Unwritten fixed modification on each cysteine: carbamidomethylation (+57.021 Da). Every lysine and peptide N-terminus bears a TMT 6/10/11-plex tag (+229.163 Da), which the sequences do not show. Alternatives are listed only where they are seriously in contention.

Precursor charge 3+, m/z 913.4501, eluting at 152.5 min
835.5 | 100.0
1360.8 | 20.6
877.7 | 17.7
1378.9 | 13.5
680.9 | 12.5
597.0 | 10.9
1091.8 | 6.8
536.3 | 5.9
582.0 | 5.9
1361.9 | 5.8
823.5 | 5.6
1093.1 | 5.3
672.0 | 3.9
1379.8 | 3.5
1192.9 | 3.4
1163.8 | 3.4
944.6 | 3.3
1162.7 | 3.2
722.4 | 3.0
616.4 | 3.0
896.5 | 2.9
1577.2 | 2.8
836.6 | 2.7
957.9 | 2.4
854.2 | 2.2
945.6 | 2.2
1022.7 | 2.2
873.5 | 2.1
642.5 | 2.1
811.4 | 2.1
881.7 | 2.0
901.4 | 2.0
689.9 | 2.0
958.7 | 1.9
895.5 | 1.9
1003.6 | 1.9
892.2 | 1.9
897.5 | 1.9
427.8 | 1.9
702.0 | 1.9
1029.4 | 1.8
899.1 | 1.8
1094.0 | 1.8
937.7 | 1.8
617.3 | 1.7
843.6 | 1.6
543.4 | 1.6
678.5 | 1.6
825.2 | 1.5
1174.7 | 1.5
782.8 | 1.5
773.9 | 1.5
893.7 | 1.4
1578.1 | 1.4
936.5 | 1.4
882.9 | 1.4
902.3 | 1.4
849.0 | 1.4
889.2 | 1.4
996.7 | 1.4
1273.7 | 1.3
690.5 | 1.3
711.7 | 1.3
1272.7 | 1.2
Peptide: VLTVACAFTGEPTPEITWSCGGR (secure, 99%)
Mods: only the fixed ones
Monoisotopic mass: 2737.3407 Da
Matched intensity: 38%
Taxon: Mus musculus
Measured neutral mass: 2737.328 Da
Stretches of unproven order: V1-V4, A5-C6, G10-E11, P12-T13, P14-I16, S19-R23
Peaks accounted for: 536.3 y5 | 582.0 y10(2+) | 597.0 b9(2+) | 642.5 b4 | 672.0 y12-H2O(2+) | 680.9 y12(2+) or b11-H2O(2+) | 689.9 b11(2+) | 722.4 y6 | 823.5 y7 | 873.5 b6 | 944.6 b7 | 945.6 b7 iso1 | 1091.8 b8 | 1093.1 b18-H2O(2+) | 1162.7 y10 | 1192.9 b9 | 1360.8 y12 | 1361.9 y12 iso1 | 1378.9 b11 | 1379.8 b11 iso1

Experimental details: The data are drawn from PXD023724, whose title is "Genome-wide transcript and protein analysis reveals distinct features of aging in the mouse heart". This one is from Mus musculus. Sample details: strain: Diversity Outbred; material: heart; mixed in run: 10 mice of ages 6, 12 and 18 months, both sexes. Peptides were generated by digestion with trypsin. Data were collected with CID fragmentation on Orbitrap Fusion. Expect fragment mass errors of up to 0.5 m/z.